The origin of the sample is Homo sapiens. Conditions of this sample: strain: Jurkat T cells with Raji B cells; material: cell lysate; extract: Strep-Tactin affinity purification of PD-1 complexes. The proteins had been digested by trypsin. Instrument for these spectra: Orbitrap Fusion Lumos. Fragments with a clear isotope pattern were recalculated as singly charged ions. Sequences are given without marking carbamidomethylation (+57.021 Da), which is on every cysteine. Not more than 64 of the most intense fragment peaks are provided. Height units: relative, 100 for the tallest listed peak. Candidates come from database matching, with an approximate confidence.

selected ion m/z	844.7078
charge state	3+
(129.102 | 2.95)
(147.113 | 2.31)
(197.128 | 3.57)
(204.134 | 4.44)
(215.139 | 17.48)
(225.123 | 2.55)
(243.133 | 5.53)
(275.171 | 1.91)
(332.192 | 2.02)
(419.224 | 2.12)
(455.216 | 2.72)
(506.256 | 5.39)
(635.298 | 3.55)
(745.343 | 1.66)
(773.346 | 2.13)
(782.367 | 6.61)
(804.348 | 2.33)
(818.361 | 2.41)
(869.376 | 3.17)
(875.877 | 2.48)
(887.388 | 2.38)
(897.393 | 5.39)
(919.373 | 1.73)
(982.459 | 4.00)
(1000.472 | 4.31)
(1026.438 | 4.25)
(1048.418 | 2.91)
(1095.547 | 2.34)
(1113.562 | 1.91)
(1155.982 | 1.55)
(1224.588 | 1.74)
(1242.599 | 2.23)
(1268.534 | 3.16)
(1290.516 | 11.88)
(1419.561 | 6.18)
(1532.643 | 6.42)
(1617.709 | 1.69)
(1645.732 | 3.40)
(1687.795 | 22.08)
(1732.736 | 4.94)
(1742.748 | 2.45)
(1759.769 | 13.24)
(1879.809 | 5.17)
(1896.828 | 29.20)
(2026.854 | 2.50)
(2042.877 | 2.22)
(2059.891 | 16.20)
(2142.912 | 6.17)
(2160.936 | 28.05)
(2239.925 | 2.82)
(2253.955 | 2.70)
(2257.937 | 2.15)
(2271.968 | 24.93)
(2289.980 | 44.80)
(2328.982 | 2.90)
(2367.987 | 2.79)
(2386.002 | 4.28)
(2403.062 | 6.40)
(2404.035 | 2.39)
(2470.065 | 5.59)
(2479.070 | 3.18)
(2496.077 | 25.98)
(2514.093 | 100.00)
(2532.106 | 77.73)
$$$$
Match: EIETYHNLLEGGQEDFESSGAGK and a sodium ion in place of a proton (+21.982 Da), position not fixed by the fragments
Chance of being right: 90%
Also possible: none found
Protein match: Keratin, type I cytoskeletal 9 (KRT9, P35527)
Identified fragments:
147.11 → y1
204.13 → y2
275.17 → y3
332.19 → y4
419.22 → y5
506.26 → y6
635.30 → y7
782.37 → y8
897.39 → y9
1026.44 → y10
1268.53 → y13
1419.56 → y14
1532.64 → y15
1645.73 → y16
1759.77 → y17
1896.83 → y18
2059.89 → y19
2160.94 → y20
2289.98 → y21
2403.06 → y22
243.13 → b2
773.35 → b6
887.39 → b7
1000.47 → b8
1113.56 → b9
818.36 → b14++
875.88 → b15++
2026.85 → b17
2257.94 → b20
2328.98 → b21
2386.00 → b22
129.10 → y1-H2O
1742.75 → y17-NH3
2042.88 → y19-NH3
2142.91 → y20-H2O
2271.97 → y21-H2O
225.12 → b2-H2O
455.22 → b4-H2O
869.38 → b7-H2O
982.46 → b8-H2O
1095.55 → b9-H2O
1617.71 → b14-H2O
1732.74 → b15-H2O
1879.81 → b16-H2O
2239.93 → b20-H2O
1155.98 → b21-H2O++
2367.99 → b22-H2O
215.14 → a2
2532.11 → p